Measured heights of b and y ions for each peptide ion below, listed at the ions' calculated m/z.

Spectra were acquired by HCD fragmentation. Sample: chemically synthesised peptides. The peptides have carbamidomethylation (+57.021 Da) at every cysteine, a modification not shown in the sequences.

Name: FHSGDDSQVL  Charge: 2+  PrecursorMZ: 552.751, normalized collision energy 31
	132.102:24 (y1)
	231.170:26 (y2)
	285.135:30 (b2)
	330.125:8 (b6^2+)
	372.167:7 (b3)
	373.641:19 (b7^2+)
	544.215:12 (b5)
	659.242:35 (b6)
	746.274:31 (b7)
	874.333:100 (b8)
	973.401:18 (b9)

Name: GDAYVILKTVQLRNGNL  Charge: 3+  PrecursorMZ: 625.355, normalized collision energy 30
	132.102:88 (y1)
	173.056:16 (b2)
	244.093:46 (b3)
	407.156:21 (b4)
	571.836:28 (y10^2+)
	573.310:16 (y5)
	628.378:36 (y11^2+)
	684.920:77 (y12^2+)
	686.394:19 (y6)
	734.454:100 (y13^2+)
	786.449:16 (b14^2+)
	814.453:49 (y7)
	815.986:44 (y14^2+)
	851.504:14 (y15^2+)
	871.981:27 (b16^2+)
	913.521:14 (y8)
	1014.569:42 (y9)

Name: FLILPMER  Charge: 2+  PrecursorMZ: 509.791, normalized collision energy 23
	175.119:1 (y1)
	261.160:70 (b2)
	266.631:6 (y4^2+)
	304.162:1 (y2)
	323.173:2 (y5^2+)
	374.244:42 (b3)
	379.715:5 (y6^2+)
	435.202:1 (y3)
	436.257:2 (y7^2+)
	487.328:10 (b4)
	532.255:82 (y4)
	584.381:1 (b5)
	645.339:57 (y5)
	758.423:100 (y6)
	871.507:5 (y7)

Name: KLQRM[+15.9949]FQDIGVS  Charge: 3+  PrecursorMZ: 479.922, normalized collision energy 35
	106.050:100 (y1)
	205.118:5 (y2)
	242.186:4 (b2)
	262.140:1 (y3)
	337.194:1 (b5^2+)
	410.729:2 (b6^2+)
	474.758:12 (b7^2+)
	526.346:2 (b4)
	532.271:85 (b8^2+)
	588.813:10 (b9^2+)
	617.324:35 (b10^2+)
	666.858:2 (b11^2+)
	820.450:2 (b6)
	948.508:2 (b7)
	1063.535:3 (b8)
	1233.641:4 (b10)

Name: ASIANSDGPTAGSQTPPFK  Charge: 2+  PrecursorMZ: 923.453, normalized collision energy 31
	147.113:10 (y1)
	159.076:3 (b2)
	272.160:13 (b3)
	343.198:11 (b4)
	391.234:9 (y3)
	457.241:3 (b5)
	488.287:100 (y4)
	589.334:13 (y5)
	787.876:4 (y16^2+)
	804.425:4 (y7)
	861.446:22 (y8)
	914.421:13 (b10)
	932.484:13 (y9)
	985.458:4 (b11)
	1033.531:5 (y10)
	1130.584:21 (y11)
	1187.605:31 (y12)
	1302.632:16 (y13)
	1389.664:16 (y14)
	1503.707:11 (y15)

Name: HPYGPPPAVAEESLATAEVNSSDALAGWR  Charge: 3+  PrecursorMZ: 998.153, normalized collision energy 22
	175.119:41 (y1)
	235.119:29 (b2)
	361.198:9 (y2)
	418.220:56 (y3)
	489.257:54 (y4)
	602.341:17 (y5)
	623.299:10 (b12^2+)
	666.815:36 (b13^2+)
	723.357:16 (b14^2+)
	758.875:58 (b15^2+)
	809.399:62 (b16^2+)
	844.918:16 (b17^2+)
	875.437:34 (y8)
	909.439:94 (b18^2+)
	958.973:37 (b19^2+)
	962.469:44 (y9)
	1059.510:48 (b21^2+)
	1076.512:100 (y10)
	1160.540:13 (b23^2+)
	1175.580:42 (y11)
	1196.059:13 (b24^2+)
	1252.601:33 (b25^2+)
	1288.119:13 (b26^2+)
	1304.623:56 (y12)
	1375.660:39 (y13)
	1379.670:15 (y27^2+)
	1476.708:42 (y14)
	1547.745:18 (y15)

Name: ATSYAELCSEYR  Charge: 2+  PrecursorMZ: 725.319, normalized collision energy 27
	173.092:17 (b2)
	175.119:6 (y1)
	260.124:4 (b3)
	338.182:15 (y2)
	414.189:2 (y6^2+)
	423.187:9 (b4)
	467.225:6 (y3)
	478.711:2 (y7^2+)
	494.225:7 (b5)
	514.229:4 (y8^2+)
	554.257:23 (y4)
	595.761:7 (y9^2+)
	623.267:7 (b6)
	639.277:5 (y10^2+)
	689.801:2 (y11^2+)
	714.288:68 (y5)
	736.351:4 (b7)
	827.372:68 (y6)
	896.382:1 (b8)
	956.414:94 (y7)
	1027.451:100 (y8)
	1112.456:1 (b10)
	1190.515:27 (y9)
	1277.547:36 (y10)

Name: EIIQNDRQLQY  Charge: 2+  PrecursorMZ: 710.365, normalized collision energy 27
	182.081:23 (y1)
	243.134:88 (b2)
	310.140:45 (y2)
	356.218:17 (b3)
	423.224:5 (y3)
	435.227:4 (b7^2+)
	484.277:7 (b4)
	499.257:29 (b8^2+)
	532.760:7 (y8^2+)
	551.282:3 (y4)
	555.799:19 (b9^2+)
	589.302:18 (y9^2+)
	598.320:2 (b5)
	619.828:26 (b10^2+)
	707.383:15 (y5)
	713.346:2 (b6)
	822.410:24 (y6)
	869.448:14 (b7)
	936.453:76 (y7)
	997.506:42 (b8)
	1064.512:94 (y8)
	1110.590:100 (b9)
	1177.596:54 (y9)
	1238.649:12 (b10)

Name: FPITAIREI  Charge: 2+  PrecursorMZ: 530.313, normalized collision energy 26
	132.102:1 (y1)
	245.128:30 (b2)
	351.711:1 (y6^2+)
	358.213:12 (b3)
	400.245:3 (b7^2+)
	408.253:3 (y7^2+)
	417.246:5 (y3)
	456.779:100 (y8^2+)
	459.260:6 (b4)
	464.766:3 (b8^2+)
	601.367:24 (y5)
	643.381:1 (b6)
	702.414:85 (y6)
	799.482:1 (b7)
	815.499:57 (y7)
	912.551:13 (y8)
	928.525:1 (b8)